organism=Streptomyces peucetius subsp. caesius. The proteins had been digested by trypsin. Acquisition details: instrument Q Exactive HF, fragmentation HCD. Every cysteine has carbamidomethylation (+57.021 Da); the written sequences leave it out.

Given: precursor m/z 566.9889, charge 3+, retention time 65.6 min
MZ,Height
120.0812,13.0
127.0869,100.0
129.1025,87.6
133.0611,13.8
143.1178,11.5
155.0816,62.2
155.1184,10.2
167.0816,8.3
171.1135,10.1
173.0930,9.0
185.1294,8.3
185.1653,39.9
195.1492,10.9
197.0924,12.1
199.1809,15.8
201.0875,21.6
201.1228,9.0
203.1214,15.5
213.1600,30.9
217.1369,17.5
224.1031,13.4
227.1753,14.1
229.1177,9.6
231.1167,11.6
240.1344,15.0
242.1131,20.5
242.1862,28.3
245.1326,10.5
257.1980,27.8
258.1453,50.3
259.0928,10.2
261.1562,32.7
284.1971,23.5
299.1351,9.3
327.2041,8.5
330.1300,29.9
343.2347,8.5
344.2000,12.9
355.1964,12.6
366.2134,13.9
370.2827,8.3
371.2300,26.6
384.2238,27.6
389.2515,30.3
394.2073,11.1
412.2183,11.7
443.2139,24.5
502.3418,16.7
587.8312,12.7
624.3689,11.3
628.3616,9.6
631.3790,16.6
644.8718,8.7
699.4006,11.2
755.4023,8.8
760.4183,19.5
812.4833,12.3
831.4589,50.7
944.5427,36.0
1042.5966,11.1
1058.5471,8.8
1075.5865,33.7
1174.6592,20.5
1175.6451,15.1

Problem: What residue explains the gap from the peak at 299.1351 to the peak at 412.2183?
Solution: The gap is 113.0832, which matches leucine or isoleucine (L/I), residue mass 113.0841.

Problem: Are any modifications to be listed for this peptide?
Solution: Nope.

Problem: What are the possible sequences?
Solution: GPSGIIVMLAEELKKN
Estimated probability: 0.99
Alternative assignments: none

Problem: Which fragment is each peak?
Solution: 127.0869 a(2), 155.0816 b(2), 831.4589 y(7), 258.1453 SGI internal, 185.1653 IV-CO internal, 944.5427 y(8), 1075.5865 y(9), 261.1562 y(2), 213.1600 IV internal, 389.2515 y(3), 330.1300 AEE internal, 242.1862 LK internal, 257.1980 KK internal, 384.2238 a(5), 371.2300 ELK internal, 443.2139 LAEE internal, 284.1971 GII internal, 201.0875 AE internal, 242.1131 b(3), 1174.6592 y(10), 760.4183 y(6), 217.1369 ML-CO internal, 502.3418 y(4), 631.3790 y(5), 199.1809 II-CO internal, 203.1214 VM-CO internal, 240.1344 SGI-H2O internal, 227.1753 II internal, 133.0611 y(1), 224.1031 b(3)-H2O, 344.2000 IVM internal, 587.8312 y(10)²⁺, 355.1964 PSGI internal, 412.2183 b(5), 231.1167 VM internal, 143.1178 GI-CO internal, 624.3689 b(7), 394.2073 b(5)-H2O, 245.1326 ML internal, 259.0928 EE internal, 171.1135 GI internal, 299.1351 b(4), 173.0930 AE-CO internal, 1058.5471 y(9)-NH3, 755.4023 b(8), 370.2827 LKK internal, 185.1294 LA internal

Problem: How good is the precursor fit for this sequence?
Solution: Using the theoretical m/z of 566.9868, one obtains an error of +3.7 ppm.

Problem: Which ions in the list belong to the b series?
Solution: b2, b3, b4, b5, b7 and b8.

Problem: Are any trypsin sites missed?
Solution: Uncut after K14 and K15; total 2.

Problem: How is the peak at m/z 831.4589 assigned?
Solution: The signal at m/z 831.4589 is annotated y(7): the last 7 residues (AEELKKN), charge 1+.